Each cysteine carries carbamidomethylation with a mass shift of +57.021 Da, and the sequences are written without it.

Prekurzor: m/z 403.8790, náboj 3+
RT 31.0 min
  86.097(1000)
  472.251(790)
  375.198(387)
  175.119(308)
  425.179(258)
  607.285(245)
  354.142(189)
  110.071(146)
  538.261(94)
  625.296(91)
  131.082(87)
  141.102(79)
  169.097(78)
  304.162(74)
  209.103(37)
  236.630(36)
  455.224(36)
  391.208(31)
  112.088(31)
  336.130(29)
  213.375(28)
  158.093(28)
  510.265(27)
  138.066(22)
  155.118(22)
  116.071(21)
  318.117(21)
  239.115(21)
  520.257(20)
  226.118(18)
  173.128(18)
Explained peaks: 175.119 (y(1) +R), 304.162 (y(2) +E), 375.198 (y(3) +A), 472.251 (y(4) +P), 236.630 (y(4)^2), 354.142 (b(3) +DTH), 425.179 (b(4) +A), 538.261 (b(5) +L), 625.296 (b(6) +S), 158.093 (y(1)-NH3), 455.224 (y(4)-NH3), 336.130 (b(3)-H2O), 520.257 (b(5)-H2O), 607.285 (b(6)-H2O), 510.265 (a(5)), 141.102 (PA-CO internal), 169.097 (PA internal), 209.103 (HA internal), 239.115 (TH internal), 86.097 (imm L/I), 110.071 (imm H), 112.088 (imm R-NH3)
Best hit: DTHALSLPAER
Est. probability: 99%
Runners-up: none in contention
PTMs: none; Mass error: +0.2 ppm; Explained intensity: 94%; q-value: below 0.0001; Precursor neutral mass: 1208.615 Da; Order not shown by the fragments: D1-H3

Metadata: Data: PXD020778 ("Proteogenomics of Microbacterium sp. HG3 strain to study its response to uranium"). In terms of species, the sample is from Microbacterium sp. Conditions of this sample: strain: HG3. The digestion used trypsin. The mass spectrometer was Q Exactive HF.